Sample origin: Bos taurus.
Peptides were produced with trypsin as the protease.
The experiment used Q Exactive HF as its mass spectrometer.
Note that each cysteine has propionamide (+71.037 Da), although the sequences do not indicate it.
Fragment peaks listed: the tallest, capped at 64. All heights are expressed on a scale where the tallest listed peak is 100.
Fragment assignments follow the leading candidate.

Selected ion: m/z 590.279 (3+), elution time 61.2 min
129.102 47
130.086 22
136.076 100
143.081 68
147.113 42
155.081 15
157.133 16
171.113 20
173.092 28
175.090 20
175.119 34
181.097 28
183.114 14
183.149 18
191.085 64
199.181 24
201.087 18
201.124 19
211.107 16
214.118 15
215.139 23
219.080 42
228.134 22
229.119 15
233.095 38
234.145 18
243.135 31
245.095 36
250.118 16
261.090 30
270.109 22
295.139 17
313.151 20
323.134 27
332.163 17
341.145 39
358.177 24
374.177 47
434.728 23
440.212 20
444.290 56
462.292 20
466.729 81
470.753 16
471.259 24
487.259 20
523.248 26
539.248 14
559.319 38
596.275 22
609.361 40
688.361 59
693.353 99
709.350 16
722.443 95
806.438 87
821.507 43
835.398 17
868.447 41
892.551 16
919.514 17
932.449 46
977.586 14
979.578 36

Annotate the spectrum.
175.119 is y1, 444.290 is y4, 559.319 is y5, 688.361 is y6, 835.398 is y7, 932.449 is y8, 466.729 is y8^2, 219.080 is b2, 332.163 is b3, 868.447 is y8-CH4SO, 434.728 is y8-CH4SO^2, 539.248 is y9-H2O^2, 596.275 is y10-H2O^2, 191.085 is a2, 374.177 is int(MLE), 136.076 is imm Y

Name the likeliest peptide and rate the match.
SMLEVNYPM(ox)EN(deam)GIVR, probability 0.98

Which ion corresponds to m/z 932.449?
The peak at m/z 932.449 is assigned to y8, which represents the last 8 residues (PMENGIVR), charge 1+.

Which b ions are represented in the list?
b2 and b3.

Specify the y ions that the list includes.
y1, y4, y5, y6, y7 and y8.